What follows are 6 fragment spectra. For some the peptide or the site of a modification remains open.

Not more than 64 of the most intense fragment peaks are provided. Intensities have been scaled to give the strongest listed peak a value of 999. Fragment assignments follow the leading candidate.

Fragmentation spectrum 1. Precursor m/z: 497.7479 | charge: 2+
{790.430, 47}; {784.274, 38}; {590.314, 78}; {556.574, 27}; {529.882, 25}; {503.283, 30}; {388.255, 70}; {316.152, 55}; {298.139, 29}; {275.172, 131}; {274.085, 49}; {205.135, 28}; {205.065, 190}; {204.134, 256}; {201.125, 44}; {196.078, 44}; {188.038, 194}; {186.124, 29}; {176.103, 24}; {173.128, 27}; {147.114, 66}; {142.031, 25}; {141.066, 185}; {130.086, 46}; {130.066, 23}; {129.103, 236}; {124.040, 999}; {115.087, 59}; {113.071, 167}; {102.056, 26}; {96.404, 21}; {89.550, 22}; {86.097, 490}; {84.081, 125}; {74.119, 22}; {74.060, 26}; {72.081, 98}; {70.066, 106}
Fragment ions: {"84.081": "immonium K-NH3", "86.097": "immonium L/I", "129.103": "y1-H2O", "130.086": "y1-NH3", "141.066": "b2-CH4SO", "147.114": "y1", "186.124": "y2-H2O", "204.134": "y2", "205.065": "b2", "274.085": "b3-H2O", "275.172": "y3", "298.139": "int. ISD-H2O", "316.152": "int. ISD", "388.255": "y4", "503.283": "y5", "590.314": "y6", "790.430": "y8"}
Peptide: GM(ox)SISDLAGK
ID confidence: 0.99
Intensity explained: 51% | Cleavages seen: 7 of 9 | Protein's organism: Mus musculus | Observed mass: 993.481 Da

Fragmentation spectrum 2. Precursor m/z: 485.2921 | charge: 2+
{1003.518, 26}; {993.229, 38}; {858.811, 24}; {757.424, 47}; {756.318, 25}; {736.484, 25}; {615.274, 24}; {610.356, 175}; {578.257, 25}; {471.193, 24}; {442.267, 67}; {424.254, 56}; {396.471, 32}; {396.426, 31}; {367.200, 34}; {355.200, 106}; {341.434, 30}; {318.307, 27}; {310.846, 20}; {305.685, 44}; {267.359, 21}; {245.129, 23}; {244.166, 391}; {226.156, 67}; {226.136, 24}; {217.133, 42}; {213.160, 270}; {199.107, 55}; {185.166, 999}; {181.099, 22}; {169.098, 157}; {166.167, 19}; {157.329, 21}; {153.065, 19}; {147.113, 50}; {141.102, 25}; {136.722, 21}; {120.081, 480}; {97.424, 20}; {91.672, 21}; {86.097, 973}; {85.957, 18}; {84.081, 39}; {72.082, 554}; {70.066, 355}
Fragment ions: {"70.066": "immonium P", "72.082": "immonium V", "84.081": "immonium K-NH3", "86.097": "immonium L/I", "120.081": "immonium F", "141.102": "int. PA-CO", "147.113": "y1", "169.098": "int. PA", "181.099": "int. PT-H2O", "185.166": "a2", "199.107": "int. PT", "213.160": "b2", "217.133": "int. FP-CO", "226.156": "y2-H2O", "244.166": "y2", "245.129": "int. FP", "305.685": "y6²⁺", "367.200": "int. PAPT", "424.254": "y4-H2O", "442.267": "y4", "610.356": "y6", "757.424": "y7"}
Peptide: VIFPAPTPK
ID confidence: 0.70
Lower-ranked matches: anything else (confidence 0.30)
Observed mass: 968.570 Da

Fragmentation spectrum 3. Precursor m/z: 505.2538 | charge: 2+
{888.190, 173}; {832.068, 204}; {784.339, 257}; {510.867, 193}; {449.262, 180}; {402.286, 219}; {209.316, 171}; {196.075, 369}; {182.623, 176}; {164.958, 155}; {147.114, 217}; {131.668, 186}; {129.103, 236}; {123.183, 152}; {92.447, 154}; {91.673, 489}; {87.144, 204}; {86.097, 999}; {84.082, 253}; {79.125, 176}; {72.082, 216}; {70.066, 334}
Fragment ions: no ion series assigned
Peptide: not identified
Observed mass: 1008.493 Da

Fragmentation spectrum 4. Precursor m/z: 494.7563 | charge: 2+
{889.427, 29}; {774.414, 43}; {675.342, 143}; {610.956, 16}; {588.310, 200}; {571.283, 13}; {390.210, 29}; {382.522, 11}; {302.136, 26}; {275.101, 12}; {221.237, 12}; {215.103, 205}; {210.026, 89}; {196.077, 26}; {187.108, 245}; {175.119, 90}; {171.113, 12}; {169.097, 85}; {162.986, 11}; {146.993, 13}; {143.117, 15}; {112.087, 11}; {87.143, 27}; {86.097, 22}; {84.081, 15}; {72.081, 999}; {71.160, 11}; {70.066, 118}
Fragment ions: {"70.066": "immonium P", "72.081": "immonium V", "112.087": "immonium R-NH3", "175.119": "y1", "187.108": "a2", "215.103": "b2", "302.136": "int. DVS", "390.210": "y3", "571.283": "y5-NH3", "588.310": "y5", "675.342": "y6", "774.414": "y7"}
Peptide: VDVSPTSQR
ID confidence: 0.98
Intensity explained: 84% | Cleavages seen: 5 of 8 | Protein's organism: Mus musculus | Observed mass: 987.498 Da

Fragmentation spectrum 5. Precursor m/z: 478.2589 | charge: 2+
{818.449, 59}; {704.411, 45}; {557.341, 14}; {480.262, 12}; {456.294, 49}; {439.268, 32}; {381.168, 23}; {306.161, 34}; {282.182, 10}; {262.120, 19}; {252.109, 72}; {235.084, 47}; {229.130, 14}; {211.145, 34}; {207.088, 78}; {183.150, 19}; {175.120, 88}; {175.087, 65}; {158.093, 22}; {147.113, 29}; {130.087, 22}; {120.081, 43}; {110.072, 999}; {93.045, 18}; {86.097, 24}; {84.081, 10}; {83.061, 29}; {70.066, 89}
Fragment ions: {"70.066": "immonium P", "86.097": "immonium L/I", "110.072": "immonium H", "120.081": "immonium F", "158.093": "y1-NH3", "175.120": "y1", "183.150": "int. PL-CO", "211.145": "int. PL", "229.130": "y2-NH3", "235.084": "b2-NH3", "252.109": "b2", "262.120": "int. NF", "282.182": "int. PLA", "381.168": "b3-H2O", "439.268": "y4-NH3", "456.294": "y4", "557.341": "y5", "704.411": "y6", "818.449": "y7"}
Peptide: HNFTPLAR
ID confidence: 0.95
Intensity explained: 85% | Cleavages seen: 5 of 7 | Protein's organism: Mus musculus | Observed mass: 954.503 Da

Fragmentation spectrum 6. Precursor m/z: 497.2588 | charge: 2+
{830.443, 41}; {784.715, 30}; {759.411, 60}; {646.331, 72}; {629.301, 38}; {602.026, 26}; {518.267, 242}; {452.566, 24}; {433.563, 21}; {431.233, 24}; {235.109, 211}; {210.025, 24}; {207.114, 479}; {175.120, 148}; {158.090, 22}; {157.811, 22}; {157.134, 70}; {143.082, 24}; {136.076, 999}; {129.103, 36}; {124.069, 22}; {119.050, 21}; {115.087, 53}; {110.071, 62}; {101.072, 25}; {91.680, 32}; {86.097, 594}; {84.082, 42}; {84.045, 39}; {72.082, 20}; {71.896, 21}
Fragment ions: {"84.045": "immonium Q-NH3", "86.097": "immonium L/I", "101.072": "immonium Q", "136.076": "immonium Y", "158.090": "y1-NH3", "175.120": "y1", "207.114": "a2", "235.109": "b2", "431.233": "y3", "518.267": "y4", "629.301": "y5-NH3", "646.331": "y5", "759.411": "y6", "830.443": "y7"}
Peptide: YALQSQQR
ID confidence: 0.95
Intensity explained: 84% | Cleavages seen: 6 of 7 | Protein's organism: Mus musculus | Observed mass: 992.503 Da

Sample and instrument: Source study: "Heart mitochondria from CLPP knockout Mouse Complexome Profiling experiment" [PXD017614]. The biological source of the sample is Mus musculus. Proteins were subjected to digestion with trypsin. The instrument used was Q Exactive. Peaks come from MaxQuant's processed lists, in which most multiply charged fragments are given as 1+.